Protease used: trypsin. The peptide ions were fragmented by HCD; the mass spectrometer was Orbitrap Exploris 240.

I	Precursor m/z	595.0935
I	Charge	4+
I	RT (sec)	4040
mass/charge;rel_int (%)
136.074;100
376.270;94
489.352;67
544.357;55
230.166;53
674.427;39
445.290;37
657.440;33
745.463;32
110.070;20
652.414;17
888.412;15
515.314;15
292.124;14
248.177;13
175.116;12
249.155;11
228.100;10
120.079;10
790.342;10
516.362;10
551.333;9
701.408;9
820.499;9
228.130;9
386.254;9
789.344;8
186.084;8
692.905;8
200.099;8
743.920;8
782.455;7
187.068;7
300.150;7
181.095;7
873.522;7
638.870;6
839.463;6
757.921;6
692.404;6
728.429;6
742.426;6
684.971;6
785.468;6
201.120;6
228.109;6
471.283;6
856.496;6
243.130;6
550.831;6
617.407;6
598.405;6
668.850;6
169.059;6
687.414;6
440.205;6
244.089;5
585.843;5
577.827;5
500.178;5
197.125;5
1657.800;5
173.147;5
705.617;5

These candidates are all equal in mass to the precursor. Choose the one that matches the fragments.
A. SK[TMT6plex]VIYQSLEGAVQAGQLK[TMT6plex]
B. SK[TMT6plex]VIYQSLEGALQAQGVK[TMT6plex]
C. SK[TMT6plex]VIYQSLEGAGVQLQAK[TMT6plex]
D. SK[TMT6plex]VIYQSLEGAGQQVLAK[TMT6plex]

Choice A (SK[TMT6plex]VIYQSLEGAVQAGQLK[TMT6plex]).

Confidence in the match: 99%
Ions assigned:
136.074,imm Y
376.270,y1
489.352,y2
544.357,b3
230.166,whole tag
674.427,y4
445.290,b2
657.440,b4
745.463,y5
292.124,internal-YQ
516.362,a3
820.499,b5
228.130,internal-VQ
186.084,internal-GQ
200.099,internal-QA
743.920,b12-H2O^2
187.068,internal-EG
300.150,internal-LEG
873.522,y6
201.120,internal-SL
856.496,y6-NH3
243.130,internal-LE
550.831,y9^2
617.407,y3
169.059,internal-EG-H2O